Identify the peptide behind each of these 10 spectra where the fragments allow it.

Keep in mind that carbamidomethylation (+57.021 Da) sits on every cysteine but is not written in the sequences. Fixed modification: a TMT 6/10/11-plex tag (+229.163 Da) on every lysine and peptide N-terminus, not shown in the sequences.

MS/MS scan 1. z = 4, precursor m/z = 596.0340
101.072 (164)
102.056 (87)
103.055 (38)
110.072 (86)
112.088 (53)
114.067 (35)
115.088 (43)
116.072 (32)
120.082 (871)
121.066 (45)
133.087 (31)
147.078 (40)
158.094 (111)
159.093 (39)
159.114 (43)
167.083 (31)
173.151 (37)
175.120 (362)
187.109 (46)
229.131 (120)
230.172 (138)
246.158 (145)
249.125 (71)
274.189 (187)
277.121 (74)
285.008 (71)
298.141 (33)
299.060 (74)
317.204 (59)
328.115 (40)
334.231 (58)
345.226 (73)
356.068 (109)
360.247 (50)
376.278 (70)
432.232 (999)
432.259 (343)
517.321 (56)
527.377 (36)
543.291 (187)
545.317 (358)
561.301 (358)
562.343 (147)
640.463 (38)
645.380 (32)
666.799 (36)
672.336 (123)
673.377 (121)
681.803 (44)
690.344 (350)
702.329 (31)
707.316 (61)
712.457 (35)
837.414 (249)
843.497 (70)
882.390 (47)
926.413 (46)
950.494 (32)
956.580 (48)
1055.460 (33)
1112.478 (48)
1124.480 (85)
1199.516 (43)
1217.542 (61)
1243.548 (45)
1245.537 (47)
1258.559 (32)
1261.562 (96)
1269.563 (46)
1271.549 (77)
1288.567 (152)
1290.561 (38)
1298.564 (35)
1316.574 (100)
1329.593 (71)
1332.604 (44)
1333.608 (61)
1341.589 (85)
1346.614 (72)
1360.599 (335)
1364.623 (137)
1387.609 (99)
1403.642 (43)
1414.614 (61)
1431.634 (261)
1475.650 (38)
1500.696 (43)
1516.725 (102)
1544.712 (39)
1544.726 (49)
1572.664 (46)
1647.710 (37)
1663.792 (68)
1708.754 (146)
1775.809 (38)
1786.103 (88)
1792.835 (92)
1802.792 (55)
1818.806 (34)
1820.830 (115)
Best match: SDLQTNESFAALFEESVAR, carrying a calcium ion in place of two protons (+37.947 Da) at an undetermined site (high)
Protein match: 30S ribosomal protein S1 (rpsA, Q0KDH6)
Taxon: Cupriavidus necator
Peak labels: immonium Q 101.072, immonium E 102.056, immonium R-NH3 112.088, immonium F 120.082, y1-NH3 158.094, int SV-CO 159.114, y1 175.120, int SV 187.109, y2-NH3 229.131, tag ion 230.172, y2 246.158, int FE-CO 249.125, int FE 277.121, b1 317.204, y3 345.226, b2 432.232, y4 432.259, a3 517.321, y5-H2O 543.291, b3 545.317, y5 561.301, a4 645.380, y6-H2O 672.336, b4 673.377, y6 690.344, y7 837.414, y8 950.494, b7 1055.460, b8-H2O 1124.480, b9-H2O 1271.549, a10 1332.604, a10 isotope 1333.608, b10 1360.599, a11 1403.642, b11-NH3 1414.614, b11 1431.634, y13-H2O 1475.650, a12 1516.725, b12 1544.712, y15 1708.754, a14 1792.835, y16-H2O 1818.806, b14 1820.830

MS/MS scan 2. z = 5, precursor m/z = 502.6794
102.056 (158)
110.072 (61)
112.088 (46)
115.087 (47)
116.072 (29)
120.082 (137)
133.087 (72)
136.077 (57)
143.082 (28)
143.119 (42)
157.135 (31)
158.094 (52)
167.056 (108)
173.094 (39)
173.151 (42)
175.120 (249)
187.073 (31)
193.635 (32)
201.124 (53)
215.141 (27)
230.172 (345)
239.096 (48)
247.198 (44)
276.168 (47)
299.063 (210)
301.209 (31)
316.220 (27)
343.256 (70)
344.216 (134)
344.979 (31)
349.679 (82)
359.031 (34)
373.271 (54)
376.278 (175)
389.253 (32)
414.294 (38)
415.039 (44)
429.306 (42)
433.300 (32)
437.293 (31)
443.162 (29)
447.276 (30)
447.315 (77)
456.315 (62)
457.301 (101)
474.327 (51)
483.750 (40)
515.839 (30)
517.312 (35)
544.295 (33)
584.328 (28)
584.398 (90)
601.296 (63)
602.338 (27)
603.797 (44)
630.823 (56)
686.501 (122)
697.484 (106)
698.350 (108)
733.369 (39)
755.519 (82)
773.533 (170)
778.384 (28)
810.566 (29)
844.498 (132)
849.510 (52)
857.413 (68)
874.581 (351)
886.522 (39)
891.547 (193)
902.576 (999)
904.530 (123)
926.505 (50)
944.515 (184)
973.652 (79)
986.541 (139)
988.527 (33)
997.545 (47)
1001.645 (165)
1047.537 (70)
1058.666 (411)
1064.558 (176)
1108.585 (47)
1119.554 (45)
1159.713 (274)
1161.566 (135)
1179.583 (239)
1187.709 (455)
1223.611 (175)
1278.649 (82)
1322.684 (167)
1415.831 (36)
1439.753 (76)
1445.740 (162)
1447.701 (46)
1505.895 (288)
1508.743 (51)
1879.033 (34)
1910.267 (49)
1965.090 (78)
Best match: VKSEVGEVDVLINNAGITR, carrying a calcium ion in place of two protons (+37.947 Da) at an undetermined site (high)
Protein match: Acetoacetyl-CoA reductase (phaB, P14697)
Taxon: Cupriavidus necator
Peak labels: immonium E 102.056, immonium R-NH3 112.088, y1-NH3 158.094, y1 175.120, tag ion 230.172, y2 276.168, y3 389.253, y5 517.312, y11-NH3^2+ 603.797, b2 686.501, b3-H2O 755.519, b3 773.533, a4 874.581, b4 902.576, a5 973.652, b14-NH3^2+ 988.527, b5 1001.645, b6 1058.666, a7 1159.713, b7 1187.709, y11 1223.611, y12 1322.684, b9 1439.753, y14 1508.743, b13 1879.033

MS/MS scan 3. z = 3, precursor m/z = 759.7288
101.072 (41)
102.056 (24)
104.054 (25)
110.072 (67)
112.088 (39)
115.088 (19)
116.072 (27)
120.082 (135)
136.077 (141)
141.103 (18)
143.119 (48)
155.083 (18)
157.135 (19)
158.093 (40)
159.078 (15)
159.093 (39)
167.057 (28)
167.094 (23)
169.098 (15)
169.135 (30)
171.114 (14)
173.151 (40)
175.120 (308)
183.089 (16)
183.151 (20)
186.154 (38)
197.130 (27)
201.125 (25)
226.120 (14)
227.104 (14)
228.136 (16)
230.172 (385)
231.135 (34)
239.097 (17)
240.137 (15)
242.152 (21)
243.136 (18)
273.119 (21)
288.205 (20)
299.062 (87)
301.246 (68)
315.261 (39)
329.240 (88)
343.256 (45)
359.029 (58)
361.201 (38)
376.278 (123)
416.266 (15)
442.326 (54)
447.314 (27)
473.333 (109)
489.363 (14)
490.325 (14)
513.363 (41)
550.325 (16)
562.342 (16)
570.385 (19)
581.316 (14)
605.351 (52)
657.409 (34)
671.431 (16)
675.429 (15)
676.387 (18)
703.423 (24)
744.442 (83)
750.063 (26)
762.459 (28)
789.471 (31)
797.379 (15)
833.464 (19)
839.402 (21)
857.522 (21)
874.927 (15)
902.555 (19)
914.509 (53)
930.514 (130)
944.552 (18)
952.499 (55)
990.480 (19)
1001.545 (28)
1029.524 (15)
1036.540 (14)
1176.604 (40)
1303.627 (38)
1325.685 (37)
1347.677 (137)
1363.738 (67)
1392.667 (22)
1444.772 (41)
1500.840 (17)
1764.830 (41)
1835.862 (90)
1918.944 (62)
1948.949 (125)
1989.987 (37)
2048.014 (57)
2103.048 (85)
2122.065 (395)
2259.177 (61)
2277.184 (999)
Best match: VIAGTGSDMYSSISGAIGALR with a sodium ion in place of a proton (+21.982 Da) (unlocalised) (high)
Peak labels: immonium M 104.054, immonium R-NH3 112.088, immonium Y 136.077, y1-NH3 158.093, y1 175.120, tag ion 230.172, int IAG 242.152, y2 288.205, a1 301.246, b1 329.240, y4 416.266, b2 442.326, b3 513.363, b4 570.385, y7 657.409, b5 671.431, y8 744.442, y9 857.522, y10 944.552, b8 952.499, y13 1325.685, y18 1764.830, y19 1835.862, b18 1918.944, y20 1948.949, b19 1989.987, b20 2103.048, precursor 2277.184

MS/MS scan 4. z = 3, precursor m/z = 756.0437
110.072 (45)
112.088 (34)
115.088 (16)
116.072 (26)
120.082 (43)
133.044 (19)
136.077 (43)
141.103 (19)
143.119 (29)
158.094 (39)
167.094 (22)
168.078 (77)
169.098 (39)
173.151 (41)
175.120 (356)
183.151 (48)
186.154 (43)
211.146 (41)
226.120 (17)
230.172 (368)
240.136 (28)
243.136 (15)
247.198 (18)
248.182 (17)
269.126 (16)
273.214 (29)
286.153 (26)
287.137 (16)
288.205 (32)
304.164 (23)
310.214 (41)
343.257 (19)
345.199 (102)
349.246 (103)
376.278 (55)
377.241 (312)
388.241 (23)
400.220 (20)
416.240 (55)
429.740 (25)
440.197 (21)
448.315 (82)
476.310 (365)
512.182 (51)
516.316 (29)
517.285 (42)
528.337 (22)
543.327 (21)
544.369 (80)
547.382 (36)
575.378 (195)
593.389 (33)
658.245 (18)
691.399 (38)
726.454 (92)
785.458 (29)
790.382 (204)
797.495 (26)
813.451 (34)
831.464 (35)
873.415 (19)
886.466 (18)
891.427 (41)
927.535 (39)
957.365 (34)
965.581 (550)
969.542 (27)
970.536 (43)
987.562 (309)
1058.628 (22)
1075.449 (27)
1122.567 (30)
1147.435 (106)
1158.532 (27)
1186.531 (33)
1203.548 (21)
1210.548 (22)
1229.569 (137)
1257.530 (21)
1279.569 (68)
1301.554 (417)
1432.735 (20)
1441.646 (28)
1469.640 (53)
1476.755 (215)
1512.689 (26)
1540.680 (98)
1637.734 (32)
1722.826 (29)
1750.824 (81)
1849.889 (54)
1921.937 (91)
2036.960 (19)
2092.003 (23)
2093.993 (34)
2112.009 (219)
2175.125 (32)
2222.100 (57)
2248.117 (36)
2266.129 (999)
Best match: DATTGDTLCDPAAPIVLER with a sodium ion in place of a proton (+21.982 Da) (unlocalised) (high)
Protein match: Elongation factor G (fusA, Q0K611)
Taxon: Cupriavidus necator
Peak labels: immonium R-NH3 112.088, immonium C(cam) 133.044, y1-NH3 158.094, y1 175.120, tag ion 230.172, int PAA 240.136, y2-H2O 286.153, y2-NH3 287.137, y2 304.164, int PIV 310.214, b1 345.199, a2 388.241, y3-NH3 400.220, b2 416.240, int TLCD(+21.98) 512.182, y4 516.316, b3 517.285, y6 726.454, b6 790.382, y7 797.495, b7-H2O 873.415, b7 891.427, y9 965.581, b10 1301.554, a12 1441.646, b12 1469.640, y13 1476.755, a13 1512.689, b13 1540.680, b14 1637.734, a15 1722.826, b15 1750.824, b16 1849.889, y18 1921.937, b18 2092.003, precursor 2266.129

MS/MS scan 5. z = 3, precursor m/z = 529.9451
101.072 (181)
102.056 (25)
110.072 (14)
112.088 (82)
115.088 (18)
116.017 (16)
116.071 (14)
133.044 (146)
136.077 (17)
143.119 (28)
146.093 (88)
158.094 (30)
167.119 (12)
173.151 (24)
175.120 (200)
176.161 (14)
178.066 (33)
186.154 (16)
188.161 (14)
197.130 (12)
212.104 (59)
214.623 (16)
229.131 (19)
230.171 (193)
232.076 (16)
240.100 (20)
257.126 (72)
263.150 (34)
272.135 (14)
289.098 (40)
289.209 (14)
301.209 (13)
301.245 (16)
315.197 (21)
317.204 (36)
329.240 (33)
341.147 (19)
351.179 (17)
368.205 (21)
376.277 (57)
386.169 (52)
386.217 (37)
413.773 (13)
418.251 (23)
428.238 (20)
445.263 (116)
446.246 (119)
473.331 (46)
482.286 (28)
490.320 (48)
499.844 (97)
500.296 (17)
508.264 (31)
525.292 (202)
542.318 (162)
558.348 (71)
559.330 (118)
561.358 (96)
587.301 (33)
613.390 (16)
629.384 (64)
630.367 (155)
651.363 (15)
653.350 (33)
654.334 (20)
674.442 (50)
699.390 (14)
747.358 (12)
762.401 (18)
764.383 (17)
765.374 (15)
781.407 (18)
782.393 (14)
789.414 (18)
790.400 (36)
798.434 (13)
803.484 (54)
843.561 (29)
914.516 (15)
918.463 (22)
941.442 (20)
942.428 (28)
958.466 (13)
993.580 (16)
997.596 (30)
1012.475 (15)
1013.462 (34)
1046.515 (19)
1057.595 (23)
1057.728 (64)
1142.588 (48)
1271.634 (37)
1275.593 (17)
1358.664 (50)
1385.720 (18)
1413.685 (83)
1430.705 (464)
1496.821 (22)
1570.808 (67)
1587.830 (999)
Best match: SQ(+0.98)IACQQPNRR (very high)
Modified residues: deamidation on Q2
Matched intensity: 55%
Protein match: OmpA family protein (H16_A0788, Q0KDI6)
Taxon: Cupriavidus necator
Peak labels: immonium Q 101.072, immonium R-NH3 112.088, immonium C(cam) 133.044, y1-NH3 158.094, y1 175.120, y3-NH3^2+ 214.623, tag ion 230.171, y4-NH3^2+ 263.150, a1 289.209, b1 317.204, int PNR 368.205, a2 418.251, b2-H2O 428.238, y3 445.263, b2 446.246, y4-NH3 525.292, y4 542.318, b3 559.330, b4 630.367, y5-NH3 653.350, a5 762.401, y6-NH3 781.407, b5 790.400, y6 798.434, b6 918.463, y7-NH3 941.442, y7 958.466, y8-NH3 1012.475, b7 1046.515, y9 1142.588, y10 1271.634, precursor 1587.830

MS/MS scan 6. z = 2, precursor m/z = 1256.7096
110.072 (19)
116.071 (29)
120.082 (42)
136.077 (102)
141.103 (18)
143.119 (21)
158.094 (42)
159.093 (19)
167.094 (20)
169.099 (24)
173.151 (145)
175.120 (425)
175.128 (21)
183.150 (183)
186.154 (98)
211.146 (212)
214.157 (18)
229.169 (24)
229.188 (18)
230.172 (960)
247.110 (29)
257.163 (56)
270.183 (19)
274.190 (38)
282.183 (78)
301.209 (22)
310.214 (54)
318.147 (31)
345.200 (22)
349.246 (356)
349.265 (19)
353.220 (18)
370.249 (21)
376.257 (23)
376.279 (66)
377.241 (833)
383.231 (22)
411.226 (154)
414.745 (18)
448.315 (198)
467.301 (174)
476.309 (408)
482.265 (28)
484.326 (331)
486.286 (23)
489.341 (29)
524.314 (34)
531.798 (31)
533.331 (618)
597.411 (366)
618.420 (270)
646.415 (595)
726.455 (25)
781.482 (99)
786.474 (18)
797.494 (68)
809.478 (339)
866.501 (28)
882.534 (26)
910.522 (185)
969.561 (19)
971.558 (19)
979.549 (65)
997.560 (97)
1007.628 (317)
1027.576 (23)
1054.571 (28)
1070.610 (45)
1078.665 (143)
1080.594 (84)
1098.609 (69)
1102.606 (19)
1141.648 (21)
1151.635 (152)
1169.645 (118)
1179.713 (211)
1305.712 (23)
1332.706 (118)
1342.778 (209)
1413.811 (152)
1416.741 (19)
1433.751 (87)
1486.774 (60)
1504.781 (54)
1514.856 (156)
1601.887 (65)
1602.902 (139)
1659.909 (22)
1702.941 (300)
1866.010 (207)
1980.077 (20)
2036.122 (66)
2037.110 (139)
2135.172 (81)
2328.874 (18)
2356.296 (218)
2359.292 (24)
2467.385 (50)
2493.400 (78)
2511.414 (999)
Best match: FVGLYTSTAYTAPIAEIPLVR with an M+1 precursor (very high)
Modified residues: only the fixed ones
Matched intensity: 89%
Protein match: NAD-glutamate dehydrogenase (gudB, Q0KBX7)
Taxon: Cupriavidus necator
Peak labels: immonium F 120.082, immonium Y 136.077, int AP-CO 141.103, y1-NH3 158.094, int AP 169.099, y1 175.120, int PI-CO 183.150, int PI 211.146, tag ion 230.172, y2-NH3 257.163, int VGL 270.183, y2 274.190, int API 282.183, int PLV 310.214, a1 349.246, int APIA 353.220, y3-NH3 370.249, b1 377.241, int TAPI 383.231, int PIAE 411.226, a2 448.315, y4-NH3 467.301, b2 476.309, y4 484.326, int PIAEI 524.314, b3 533.331, y5 597.411, a4 618.420, b4 646.415, y6 726.455, a5 781.482, y7 797.494, b5 809.478, a6 882.534, b6 910.522, a7 969.561, b7-H2O 979.549, b7 997.560, y9 1007.628, a8 1070.610, y10 1078.665, b8-H2O 1080.594, b8 1098.609, a9 1141.648, b9-H2O 1151.635, b9 1169.645, y11 1179.713, b10 1332.706, y12 1342.778, y13 1413.811, b11 1433.751, b12-H2O 1486.774, b12 1504.781, y14 1514.856, y15 1601.887, y15 isotope 1602.902, y16 1702.941, y17 1866.010, y19 2036.122, y19 isotope 2037.110, y20 2135.172, precursor 2511.414

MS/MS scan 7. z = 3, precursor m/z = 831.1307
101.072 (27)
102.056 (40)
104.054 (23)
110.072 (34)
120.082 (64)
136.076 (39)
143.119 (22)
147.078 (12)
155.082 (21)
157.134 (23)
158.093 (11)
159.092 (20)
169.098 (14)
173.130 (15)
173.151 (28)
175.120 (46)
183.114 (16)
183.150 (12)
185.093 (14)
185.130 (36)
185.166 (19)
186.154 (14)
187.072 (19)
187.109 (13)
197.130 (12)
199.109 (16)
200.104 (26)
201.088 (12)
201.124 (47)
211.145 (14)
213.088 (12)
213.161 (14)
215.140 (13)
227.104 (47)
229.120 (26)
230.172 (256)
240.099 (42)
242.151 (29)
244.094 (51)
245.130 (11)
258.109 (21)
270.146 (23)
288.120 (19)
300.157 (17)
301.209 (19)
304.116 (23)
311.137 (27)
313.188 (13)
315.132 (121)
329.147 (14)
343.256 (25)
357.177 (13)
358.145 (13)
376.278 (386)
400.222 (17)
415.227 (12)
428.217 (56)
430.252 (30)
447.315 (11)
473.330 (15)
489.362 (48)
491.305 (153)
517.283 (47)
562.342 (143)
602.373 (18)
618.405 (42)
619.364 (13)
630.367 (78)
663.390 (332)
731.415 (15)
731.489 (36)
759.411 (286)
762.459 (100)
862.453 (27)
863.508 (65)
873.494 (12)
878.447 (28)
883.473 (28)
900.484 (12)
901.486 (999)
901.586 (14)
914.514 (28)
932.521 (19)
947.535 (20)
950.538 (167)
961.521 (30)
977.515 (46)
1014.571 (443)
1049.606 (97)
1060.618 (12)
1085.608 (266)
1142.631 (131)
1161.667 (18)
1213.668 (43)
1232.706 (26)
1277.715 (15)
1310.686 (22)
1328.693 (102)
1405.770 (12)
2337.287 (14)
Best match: AESIEAALAGADIVSTVTADK with an M+1 precursor (very high)
Modified residues: only the fixed ones
Matched intensity: 80%
Protein match: Ornithine cyclodeaminase (H16_A0689, Q0KDT4)
Taxon: Cupriavidus necator
Peak labels: immonium E 102.056, int AL-CO 157.134, int VS-H2O 169.098, int SI-CO 173.130, int SI-H2O 183.114, int AL 185.130, int IV-CO 185.166, int AD 187.072, int VS 187.109, int AGA 200.104, int EA 201.088, int SI 201.124, int IV 213.161, int DI 229.120, tag ion 230.172, int LAG 242.151, int GAD 244.094, int TAD 288.120, int ADI 300.157, b1 301.209, int ALAG 313.188, int AGAD 315.132, int GADI 357.177, y1 376.278, b2 430.252, y2 491.305, b3 517.283, y3 562.342, a4 602.373, b4 630.367, y4 663.390, a5 731.415, b5 759.411, y5 762.459, y6 863.508, a7 873.494, b7-H2O 883.473, b7 901.486, y7-H2O 932.521, y7 950.538, b8 1014.571, y8 1049.606, b9 1085.608, b10 1142.631, b11 1213.668, y10 1277.715, b12-H2O 1310.686, b12 1328.693, y12 1405.770

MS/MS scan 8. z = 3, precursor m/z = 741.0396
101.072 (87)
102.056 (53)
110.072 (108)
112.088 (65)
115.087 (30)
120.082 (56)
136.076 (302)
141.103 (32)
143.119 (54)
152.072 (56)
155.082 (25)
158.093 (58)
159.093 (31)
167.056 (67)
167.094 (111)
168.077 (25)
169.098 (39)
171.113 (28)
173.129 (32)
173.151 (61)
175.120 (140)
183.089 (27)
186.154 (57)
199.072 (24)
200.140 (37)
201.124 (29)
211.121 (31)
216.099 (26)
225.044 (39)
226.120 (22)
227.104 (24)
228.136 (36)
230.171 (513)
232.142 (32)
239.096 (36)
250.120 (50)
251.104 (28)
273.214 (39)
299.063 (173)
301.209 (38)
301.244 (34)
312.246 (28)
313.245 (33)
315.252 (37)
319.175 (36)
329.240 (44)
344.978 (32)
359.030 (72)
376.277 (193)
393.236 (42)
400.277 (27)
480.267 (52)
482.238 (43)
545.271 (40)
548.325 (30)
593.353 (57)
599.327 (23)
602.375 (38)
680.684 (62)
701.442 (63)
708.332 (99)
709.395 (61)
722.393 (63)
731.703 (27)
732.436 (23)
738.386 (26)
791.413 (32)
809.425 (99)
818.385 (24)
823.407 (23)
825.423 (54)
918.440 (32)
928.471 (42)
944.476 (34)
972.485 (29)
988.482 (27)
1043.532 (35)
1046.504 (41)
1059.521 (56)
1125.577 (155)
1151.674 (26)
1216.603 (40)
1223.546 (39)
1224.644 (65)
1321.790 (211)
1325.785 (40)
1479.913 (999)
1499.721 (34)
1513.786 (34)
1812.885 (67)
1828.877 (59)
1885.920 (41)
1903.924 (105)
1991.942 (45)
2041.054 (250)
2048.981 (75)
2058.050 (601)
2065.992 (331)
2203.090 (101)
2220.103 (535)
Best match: unidentified

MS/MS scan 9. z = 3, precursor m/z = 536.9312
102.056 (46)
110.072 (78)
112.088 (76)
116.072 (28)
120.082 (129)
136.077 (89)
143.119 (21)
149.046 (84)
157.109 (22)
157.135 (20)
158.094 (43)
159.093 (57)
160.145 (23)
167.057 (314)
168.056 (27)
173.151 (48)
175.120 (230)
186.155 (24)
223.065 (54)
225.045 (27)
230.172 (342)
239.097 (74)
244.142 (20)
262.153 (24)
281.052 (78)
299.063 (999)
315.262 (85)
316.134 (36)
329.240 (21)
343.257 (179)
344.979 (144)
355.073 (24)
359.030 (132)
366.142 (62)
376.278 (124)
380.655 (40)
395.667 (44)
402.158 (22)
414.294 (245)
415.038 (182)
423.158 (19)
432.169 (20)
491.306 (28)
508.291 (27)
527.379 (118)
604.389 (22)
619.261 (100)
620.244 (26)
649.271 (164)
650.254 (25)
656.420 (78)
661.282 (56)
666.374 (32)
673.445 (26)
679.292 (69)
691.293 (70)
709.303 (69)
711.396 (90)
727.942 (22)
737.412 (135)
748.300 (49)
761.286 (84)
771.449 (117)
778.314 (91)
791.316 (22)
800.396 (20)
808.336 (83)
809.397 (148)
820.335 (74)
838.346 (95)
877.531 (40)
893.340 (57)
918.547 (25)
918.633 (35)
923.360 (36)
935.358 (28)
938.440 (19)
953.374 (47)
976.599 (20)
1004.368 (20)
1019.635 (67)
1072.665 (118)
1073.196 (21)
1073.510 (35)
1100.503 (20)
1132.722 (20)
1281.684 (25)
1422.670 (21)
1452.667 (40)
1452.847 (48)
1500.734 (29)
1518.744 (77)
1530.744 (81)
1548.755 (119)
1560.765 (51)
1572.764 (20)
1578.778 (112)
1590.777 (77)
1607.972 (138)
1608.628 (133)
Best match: IALEDEYFVSR + a calcium ion in place of two protons (+37.947 Da) (site open) (high)
Protein match: Citrate synthase (cisY, Q0K8G2)
Taxon: Cupriavidus necator
Peak labels: immonium E 102.056, immonium R-NH3 112.088, immonium F 120.082, immonium Y 136.077, y1-H2O 157.109, y1-NH3 158.094, y1 175.120, tag ion 230.172, y2-H2O 244.142, y2 262.153, a1 315.262, b1 343.257, b2 414.294, y4 508.291, b3 527.379, b4 656.420, b5 771.449, y6-H2O 820.335, y6 838.346, y7-H2O 935.358, b6 938.440, y7 953.374

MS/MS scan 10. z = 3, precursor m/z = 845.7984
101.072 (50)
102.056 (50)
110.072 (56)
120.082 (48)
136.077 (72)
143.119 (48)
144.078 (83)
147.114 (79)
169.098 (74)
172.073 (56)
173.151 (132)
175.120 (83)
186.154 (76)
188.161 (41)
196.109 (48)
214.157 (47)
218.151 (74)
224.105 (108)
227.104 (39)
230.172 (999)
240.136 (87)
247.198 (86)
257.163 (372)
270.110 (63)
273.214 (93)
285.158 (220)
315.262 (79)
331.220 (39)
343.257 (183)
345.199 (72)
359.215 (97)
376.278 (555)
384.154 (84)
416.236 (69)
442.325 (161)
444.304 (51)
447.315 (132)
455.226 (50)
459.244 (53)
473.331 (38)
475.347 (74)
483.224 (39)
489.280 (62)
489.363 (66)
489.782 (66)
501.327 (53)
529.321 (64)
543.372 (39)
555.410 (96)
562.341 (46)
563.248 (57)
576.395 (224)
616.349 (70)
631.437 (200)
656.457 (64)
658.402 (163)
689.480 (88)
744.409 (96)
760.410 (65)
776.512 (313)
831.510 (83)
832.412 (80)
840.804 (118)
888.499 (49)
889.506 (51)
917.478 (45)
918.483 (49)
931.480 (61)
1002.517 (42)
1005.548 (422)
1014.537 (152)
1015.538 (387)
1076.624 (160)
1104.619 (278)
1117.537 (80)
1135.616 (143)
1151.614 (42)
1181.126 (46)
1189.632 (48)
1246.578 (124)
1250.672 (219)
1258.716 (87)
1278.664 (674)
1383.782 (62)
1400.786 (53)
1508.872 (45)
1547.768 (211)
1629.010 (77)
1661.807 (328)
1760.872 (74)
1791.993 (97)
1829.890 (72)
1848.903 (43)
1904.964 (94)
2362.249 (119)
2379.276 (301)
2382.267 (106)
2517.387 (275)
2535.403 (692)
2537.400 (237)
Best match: EGLSQP(+15.99)GEKPEYDAALK (very low)
Peak labels: immonium Q 101.072, immonium E 102.056, immonium Y 136.077, tag ion 230.172, a1 331.220, b1 359.215, y1 376.278, b2 416.236, y2 489.363, a3 501.327, b3 529.321, y3-NH3 543.372, b4 616.349, y4 631.437, b5 744.409, y8 1135.616, b9 1400.786, y12 1791.993, b13 1904.964, precursor 2535.403

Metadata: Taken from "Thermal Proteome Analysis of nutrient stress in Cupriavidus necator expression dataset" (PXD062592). The biological source of the sample is Cupriavidus necator H16. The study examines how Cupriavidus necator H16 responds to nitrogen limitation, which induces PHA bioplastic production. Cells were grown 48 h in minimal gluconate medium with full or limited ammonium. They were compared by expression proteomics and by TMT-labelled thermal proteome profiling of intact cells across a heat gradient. The peptides come from proteins digested with trypsin. Instrument | Q Exactive. Charge deconvolution was applied to those fragments whose charge was readable.